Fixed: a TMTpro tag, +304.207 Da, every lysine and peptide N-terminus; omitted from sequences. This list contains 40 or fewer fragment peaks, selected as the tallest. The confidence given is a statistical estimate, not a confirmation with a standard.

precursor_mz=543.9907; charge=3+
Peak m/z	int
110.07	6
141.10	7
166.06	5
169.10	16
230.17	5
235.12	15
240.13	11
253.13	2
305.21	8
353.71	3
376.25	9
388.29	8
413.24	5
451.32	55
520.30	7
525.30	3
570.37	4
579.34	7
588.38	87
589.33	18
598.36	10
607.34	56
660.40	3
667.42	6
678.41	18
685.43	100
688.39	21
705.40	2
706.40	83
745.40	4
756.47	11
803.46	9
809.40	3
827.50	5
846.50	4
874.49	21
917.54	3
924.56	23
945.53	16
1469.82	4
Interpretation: ASGSVPAAPHK
Chance of being right: 0.99
Formula: C60[13C]14H122N16[15N]4O20
Calculated mass: 1628.9495 Da
Precursor mass error: +0.5 ppm
Species: Mus musculus
Observed mass: 1628.950 Da
Stretches of unproven order: S2-G3
What each peak is:
- 451.32: y1
- 588.38: y2
- 685.43: y3
- 756.47: y4
- 827.50: y5
- 924.56: y6
- 376.25: b1
- 520.30: b3
- 607.34: b4
- 706.40: b5
- 803.46: b6
- 874.49: b7
- 945.53: b8
- 570.37: y2-H2O
- 667.42: y3-H2O
- 589.33: b4-H2O
- 688.39: b5-H2O
- 579.34: a4
- 678.41: a5
- 846.50: a7
- 917.54: a8
- 141.10: internal PA-CO
- 169.10: internal PA
- 235.12: internal PH
- 240.13: internal PAA
- 110.07: imm(H)
- 305.21: intact tag

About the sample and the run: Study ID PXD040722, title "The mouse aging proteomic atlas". The sample comes from Mus musculus. Sample conditions: strain: C57BL/6J; genotype: wild type; mixed in run: ages 6, 15, 24 and 30 months. The protease used was trypsin. The mass spectrometer was Orbitrap Fusion Lumos.